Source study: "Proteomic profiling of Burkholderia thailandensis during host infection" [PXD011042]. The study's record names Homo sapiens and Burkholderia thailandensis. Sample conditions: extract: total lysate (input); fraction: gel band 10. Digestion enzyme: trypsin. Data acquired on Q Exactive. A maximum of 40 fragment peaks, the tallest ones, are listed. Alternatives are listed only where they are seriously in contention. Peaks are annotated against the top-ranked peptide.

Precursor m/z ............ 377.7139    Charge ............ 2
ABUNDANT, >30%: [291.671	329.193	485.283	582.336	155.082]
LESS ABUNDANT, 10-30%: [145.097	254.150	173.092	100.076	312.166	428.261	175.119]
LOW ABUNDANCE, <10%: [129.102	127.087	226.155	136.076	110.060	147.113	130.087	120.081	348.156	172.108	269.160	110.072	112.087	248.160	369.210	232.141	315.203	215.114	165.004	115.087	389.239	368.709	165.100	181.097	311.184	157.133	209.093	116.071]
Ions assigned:
  175.119 y1
  232.141 y2
  329.193 y3
  428.261 y4
  485.283 y5
  582.336 y6
  291.671 y6++
  173.092 b2
  215.114 y2-NH3
  311.184 y3-H2O
  312.166 y3-NH3
  155.082 b2-H2O
  145.097 a2
  368.709 prec-H2O++
  254.150 internal PGV
  112.087 imm(R-NH3)
ID: ATPGVPGR
How sure: 99%
PTMs: none; Precursor error: -0.1 ppm; From protein: ATP synthase subunit a (atpB, A0AAW9CV55); Protein positions: 44-51; Neutral mass: 753.413 Da; Residues whose order the peaks leave open: A1-T2